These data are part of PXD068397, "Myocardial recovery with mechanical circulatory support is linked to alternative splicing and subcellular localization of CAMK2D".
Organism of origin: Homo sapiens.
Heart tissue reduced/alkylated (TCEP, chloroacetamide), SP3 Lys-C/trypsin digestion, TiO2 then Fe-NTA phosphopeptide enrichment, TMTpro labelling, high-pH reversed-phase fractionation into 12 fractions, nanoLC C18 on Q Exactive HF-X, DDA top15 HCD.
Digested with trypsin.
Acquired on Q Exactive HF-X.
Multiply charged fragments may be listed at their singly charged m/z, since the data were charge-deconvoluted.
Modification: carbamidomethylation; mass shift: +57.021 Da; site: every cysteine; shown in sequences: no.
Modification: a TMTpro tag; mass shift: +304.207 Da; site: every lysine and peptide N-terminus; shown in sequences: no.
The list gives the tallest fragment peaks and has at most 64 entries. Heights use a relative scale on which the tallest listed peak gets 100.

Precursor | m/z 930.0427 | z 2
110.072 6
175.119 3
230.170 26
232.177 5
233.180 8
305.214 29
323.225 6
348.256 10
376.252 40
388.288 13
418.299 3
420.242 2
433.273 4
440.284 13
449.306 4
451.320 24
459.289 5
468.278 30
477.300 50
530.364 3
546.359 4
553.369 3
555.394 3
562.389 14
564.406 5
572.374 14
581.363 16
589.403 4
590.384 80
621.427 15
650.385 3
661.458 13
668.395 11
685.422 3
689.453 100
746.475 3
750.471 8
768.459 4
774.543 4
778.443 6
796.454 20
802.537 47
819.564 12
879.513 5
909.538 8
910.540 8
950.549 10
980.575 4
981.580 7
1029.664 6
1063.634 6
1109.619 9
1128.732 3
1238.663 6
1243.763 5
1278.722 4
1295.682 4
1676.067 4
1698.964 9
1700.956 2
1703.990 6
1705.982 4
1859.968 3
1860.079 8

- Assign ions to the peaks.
  451.320 [y1], 564.406 [y2], 621.427 [y3], 750.471 [y4], 879.513 [y5], 950.549 [y6], 1063.634 [y7], 1278.722 [y9], 468.278 [b1], 581.363 [b2], 668.395 [b3], 796.454 [b4], 909.538 [b5], 980.575 [b6], 1109.619 [b7], 1238.663 [b8], 1295.682 [b9], 650.385 [b3-H2O], 778.443 [b4-H2O], 440.284 [a1], 553.369 [a2], 768.459 [a4], 305.214 [tag ion], 910.540 [b5 M+1]

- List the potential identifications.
  #1 YLSQLAEEGLK [0.99]

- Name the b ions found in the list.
  b1, b2, b3, b4, b5, b6, b7, b8 and b9.

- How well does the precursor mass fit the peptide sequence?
  Compared with the calculated m/z (930.0421), the error amounts to +0.6 ppm.

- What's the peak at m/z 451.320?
  The peak at m/z 451.320 is y1: the last residue (K), charge 1+.